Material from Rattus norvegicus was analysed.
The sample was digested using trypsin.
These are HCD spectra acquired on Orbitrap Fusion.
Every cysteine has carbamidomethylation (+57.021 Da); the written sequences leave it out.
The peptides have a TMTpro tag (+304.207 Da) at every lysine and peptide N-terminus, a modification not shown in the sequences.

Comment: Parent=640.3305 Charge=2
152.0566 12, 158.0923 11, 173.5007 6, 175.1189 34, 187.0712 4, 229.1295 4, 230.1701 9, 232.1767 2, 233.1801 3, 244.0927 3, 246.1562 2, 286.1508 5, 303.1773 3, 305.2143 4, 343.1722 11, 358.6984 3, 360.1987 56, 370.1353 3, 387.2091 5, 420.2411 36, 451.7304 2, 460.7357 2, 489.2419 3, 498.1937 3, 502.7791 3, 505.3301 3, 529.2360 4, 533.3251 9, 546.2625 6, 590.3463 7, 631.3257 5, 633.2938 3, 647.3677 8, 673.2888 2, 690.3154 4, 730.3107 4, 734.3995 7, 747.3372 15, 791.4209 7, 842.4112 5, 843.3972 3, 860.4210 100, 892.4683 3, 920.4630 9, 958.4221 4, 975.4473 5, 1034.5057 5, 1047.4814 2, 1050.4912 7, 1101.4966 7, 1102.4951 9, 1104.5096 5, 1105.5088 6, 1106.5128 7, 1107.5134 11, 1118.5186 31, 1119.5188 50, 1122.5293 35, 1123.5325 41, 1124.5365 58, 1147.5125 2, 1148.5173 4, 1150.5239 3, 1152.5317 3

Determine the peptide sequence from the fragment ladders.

Precursor at m/z 640.3305 and 2+, hence neutral mass 1278.646 Da.

y series, C-terminal end first, starting from the mass of water plus a proton (19.018):
y1 175.1189: +156.1011 = R
y2 246.1562: +71.0373 = A
y3 303.1773: +57.0211 = G
y4 360.1987: +57.0214 = G
y5 489.2419: +129.0432 = E
y6 546.2625: +57.0206 = G
y7 633.2938: +87.0313 = S
y8 690.3154: +57.0216 = G
y9 747.3372: +57.0218 = G
y10 860.4210: +113.0838 = L/I
Mass difference, last y ion to MH+: 419.23 = D with the terminal +304.21

From a start of one proton (1.007), the b ions read from the N-terminal end:
b1 420.2411: +419.2338 = D with the terminal +304.21
b2 533.3251: +113.0840 = L/I
b3 590.3463: +57.0212 = G
b4 647.3677: +57.0214 = G
b5 734.3995: +87.0318 = S
b6 791.4209: +57.0214 = G
b7 920.4630: +129.0421 = E
b(n) 1034.5057: +114.0427 = maybe N, or G + G
Last b ion to whole peptide (MH+, less water): 227.14 = possibly A + R, or L/I + N, or Q + V (order not shown)

The matching sequence is DLGGSGEGGAR, which has a calculated mass of 1278.649 Da. The steps do not tell L from I, so the letters chosen there are not shown by the ladders.

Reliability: high
Peak assignments: {"175.1189": "y1", "246.1562": "y2", "303.1773": "y3", "360.1987": "y4", "489.2419": "y5", "546.2625": "y6", "633.2938": "y7", "690.3154": "y8", "747.3372": "y9", "860.4210": "y10", "420.2411": "b1", "533.3251": "b2", "590.3463": "b3", "647.3677": "b4", "734.3995": "b5", "791.4209": "b6", "920.4630": "b7", "1034.5057": "b9", "158.0923": "y1-NH3", "229.1295": "y2-NH3", "286.1508": "y3-NH3", "343.1722": "y4-NH3", "529.2360": "y6-NH3", "673.2888": "y8-NH3", "730.3107": "y9-NH3", "842.4112": "y10-H2O", "843.3972": "y10-NH3", "505.3301": "a2", "892.4683": "a7", "631.3257": "parent-H2O++", "187.0712": "internal GE", "244.0927": "internal GEG", "305.2143": "intact tag"}